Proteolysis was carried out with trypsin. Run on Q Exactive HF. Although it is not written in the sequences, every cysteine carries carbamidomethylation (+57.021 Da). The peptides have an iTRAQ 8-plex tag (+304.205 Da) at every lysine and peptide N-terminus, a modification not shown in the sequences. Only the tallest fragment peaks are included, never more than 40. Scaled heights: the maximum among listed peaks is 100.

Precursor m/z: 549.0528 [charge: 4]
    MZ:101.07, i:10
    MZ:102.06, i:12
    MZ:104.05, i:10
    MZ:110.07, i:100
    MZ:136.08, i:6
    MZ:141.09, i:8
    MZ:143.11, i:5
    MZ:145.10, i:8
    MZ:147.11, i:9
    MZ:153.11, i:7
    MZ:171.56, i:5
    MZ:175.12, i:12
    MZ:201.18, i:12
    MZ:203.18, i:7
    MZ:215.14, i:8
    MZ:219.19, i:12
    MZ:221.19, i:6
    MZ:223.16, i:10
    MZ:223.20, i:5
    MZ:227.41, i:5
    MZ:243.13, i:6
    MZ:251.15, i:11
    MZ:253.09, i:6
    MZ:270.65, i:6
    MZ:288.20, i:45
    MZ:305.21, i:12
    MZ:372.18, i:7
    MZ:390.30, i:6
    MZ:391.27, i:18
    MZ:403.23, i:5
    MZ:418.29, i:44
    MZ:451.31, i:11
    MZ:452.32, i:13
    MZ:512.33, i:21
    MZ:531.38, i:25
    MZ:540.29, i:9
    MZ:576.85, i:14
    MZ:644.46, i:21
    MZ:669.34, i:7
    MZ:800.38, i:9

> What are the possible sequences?
LLLHLEELQMEHDIR
Probability correct: 99%

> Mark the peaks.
{"101.07": "immonium Q", "102.06": "immonium E", "104.05": "immonium M", "110.07": "immonium H", "175.12": "y1", "215.14": "internal LE-CO", "223.16": "internal LH-CO", "243.13": "internal LE", "251.15": "internal LH", "253.09": "internal HD", "270.65": "y4++", "288.20": "y2", "372.18": "internal LEE", "390.30": "a1", "391.27": "b4++", "403.23": "y3", "418.29": "b1", "512.33": "b6++", "531.38": "b2", "540.29": "y4", "576.85": "b7++", "644.46": "b3", "669.34": "y5", "800.38": "y6"}

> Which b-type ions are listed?
b1, b2, b3, b4, b6 and b7.